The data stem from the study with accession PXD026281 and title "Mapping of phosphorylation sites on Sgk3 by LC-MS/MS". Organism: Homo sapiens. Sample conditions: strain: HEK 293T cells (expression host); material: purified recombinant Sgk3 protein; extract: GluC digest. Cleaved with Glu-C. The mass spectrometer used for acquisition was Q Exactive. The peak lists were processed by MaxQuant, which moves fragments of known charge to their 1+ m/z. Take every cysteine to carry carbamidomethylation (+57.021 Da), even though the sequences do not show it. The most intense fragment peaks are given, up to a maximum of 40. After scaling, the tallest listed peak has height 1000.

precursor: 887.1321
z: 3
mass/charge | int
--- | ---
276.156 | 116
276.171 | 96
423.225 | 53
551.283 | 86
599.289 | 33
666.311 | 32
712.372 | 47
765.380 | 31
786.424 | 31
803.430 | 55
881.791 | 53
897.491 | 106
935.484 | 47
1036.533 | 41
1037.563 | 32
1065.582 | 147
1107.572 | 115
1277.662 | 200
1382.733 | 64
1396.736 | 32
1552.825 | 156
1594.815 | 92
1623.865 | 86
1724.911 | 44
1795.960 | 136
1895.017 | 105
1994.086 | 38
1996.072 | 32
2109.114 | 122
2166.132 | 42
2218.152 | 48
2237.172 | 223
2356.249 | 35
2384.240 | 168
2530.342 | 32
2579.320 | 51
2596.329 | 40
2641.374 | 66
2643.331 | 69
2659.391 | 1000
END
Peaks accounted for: 276.156 (y2 +KE) | 423.225 (y3 +F) | 551.283 (y5 +GA) | 666.311 (y6 +D) | 765.380 (y7 +V) | 935.484 (y9 +AV) | 1036.533 (y10 +T) | 1107.572 (y11 +A) | 1382.733 (y13 +FK) | 1594.815 (y15 +PD) | 599.289 (b6) | 712.372 (b7 +I) | 897.491 (b9 +GK) | 1065.582 (b11 +PA) | 1277.662 (b13 +PD) | 1552.825 (b15 +FK) | 1623.865 (b16 +A) | 1724.911 (b17 +T) | 1795.960 (b18 +A) | 1895.017 (b19 +V) | 1994.086 (b20 +V) | 2109.114 (b21 +D) | 2166.132 (b22 +G) | 2237.172 (b23 +A) | 2384.240 (b24 +F) | 803.430 (b16-H2O²⁺) | 2356.249 (a24) | 2659.391 (p) | 276.171 (internal FK)
Sequence: [Acetyl]-ASGNARIGKPAPDFKATAVVDGAFKE (confidence 99%)
Formula: C118H187N33O37
Theoretical neutral mass: 2658.3766 Da
Mass error: -0.8 ppm
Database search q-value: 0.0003
From protein: Peroxiredoxin-2 (PRDX2, P32119)
Residues: 2-27
Species: Homo sapiens
Precursor neutral mass: 2658.374 Da